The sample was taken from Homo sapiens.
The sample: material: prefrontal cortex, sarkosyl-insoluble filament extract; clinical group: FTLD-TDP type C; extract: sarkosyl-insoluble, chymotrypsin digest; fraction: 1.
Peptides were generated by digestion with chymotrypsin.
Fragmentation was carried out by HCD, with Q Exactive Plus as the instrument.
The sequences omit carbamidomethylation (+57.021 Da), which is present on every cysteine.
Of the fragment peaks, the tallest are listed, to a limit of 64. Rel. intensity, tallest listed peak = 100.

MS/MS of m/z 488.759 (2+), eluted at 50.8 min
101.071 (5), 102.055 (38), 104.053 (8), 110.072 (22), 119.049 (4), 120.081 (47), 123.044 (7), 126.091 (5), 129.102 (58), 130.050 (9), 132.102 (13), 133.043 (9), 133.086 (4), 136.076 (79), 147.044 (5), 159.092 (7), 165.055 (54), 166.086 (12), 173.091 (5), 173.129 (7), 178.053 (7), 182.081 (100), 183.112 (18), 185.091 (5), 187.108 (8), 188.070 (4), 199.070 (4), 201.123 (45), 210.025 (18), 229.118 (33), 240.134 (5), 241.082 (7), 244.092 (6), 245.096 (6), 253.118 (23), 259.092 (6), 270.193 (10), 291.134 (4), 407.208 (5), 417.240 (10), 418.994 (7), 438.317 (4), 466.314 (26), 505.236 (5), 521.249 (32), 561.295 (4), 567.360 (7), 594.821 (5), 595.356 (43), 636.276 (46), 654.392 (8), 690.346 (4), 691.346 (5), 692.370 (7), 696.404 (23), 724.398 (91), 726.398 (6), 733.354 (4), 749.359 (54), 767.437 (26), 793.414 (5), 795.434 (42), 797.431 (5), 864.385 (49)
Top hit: RLPVEEAY
Probability correct: 0.99
Other candidates: none close
Modified residues: none; Monoisotopic mass: 975.5025 Da; Share of listed intensity explained: 42%; Cleavages seen: 5 of 7; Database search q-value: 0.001; Protein match: Desmoplakin (DSP, P15924); Protein's organism: Homo sapiens; Measured neutral mass: 975.503 Da; Residues whose order the peaks leave open: R1-L2, P3-V4
Matched peaks: 102.055 is imm E, 136.076 is imm Y, 182.081 is y1+, 253.118 is y2+, 270.193 is b2+, 438.317 is a4+, 466.314 is b4+, 567.360 is a5+, 595.356 is b5+, 696.404 is a6+, 724.398 is b6+, 767.437 is a7+, 795.434 is b7+